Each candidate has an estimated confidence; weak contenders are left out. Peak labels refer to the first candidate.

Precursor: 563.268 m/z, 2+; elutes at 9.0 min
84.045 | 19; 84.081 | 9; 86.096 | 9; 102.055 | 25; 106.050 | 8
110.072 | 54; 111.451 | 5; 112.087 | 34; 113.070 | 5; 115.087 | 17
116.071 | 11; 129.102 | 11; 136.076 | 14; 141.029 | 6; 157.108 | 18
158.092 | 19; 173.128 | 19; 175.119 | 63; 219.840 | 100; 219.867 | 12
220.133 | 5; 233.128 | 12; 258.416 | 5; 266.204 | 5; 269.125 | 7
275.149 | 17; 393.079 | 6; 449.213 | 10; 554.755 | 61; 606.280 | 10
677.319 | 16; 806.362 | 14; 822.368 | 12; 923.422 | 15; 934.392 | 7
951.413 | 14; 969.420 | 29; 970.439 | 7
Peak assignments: 175.119 -> y1+, 606.280 -> y6+, 677.319 -> y7+, 806.362 -> y8+, 969.420 -> y9+, 449.213 -> b3+, 822.368 -> b8+, 951.413 -> b9+, 157.108 -> y1-H2O+, 158.092 -> y1-NH3+, 934.392 -> b9-NH3+, 923.422 -> a9+, 554.755 -> parent-NH3++, 84.045 -> imm. E-H2O, 102.055 -> imm. E, 112.087 -> imm. R-NH3, 136.076 -> imm. Y
Sequences that fit:
- RYEATSGGER (confidence 99%)
Mods: none
Explained intensity: 54%
Organism: Plasmodium falciparum
Stretches of unproven order: T5-G8

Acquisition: Sample species: Plasmodium falciparum 3D7. Sample conditions: genotype: episomal PfRbx1-myc expression; treatment: Myc-Trap immunoprecipitation; extract: anti-Myc immunoprecipitate eluate. Protein cleavage by trypsin. Tandem mass spectra were obtained on Q Exactive HF by means of HCD fragmentation.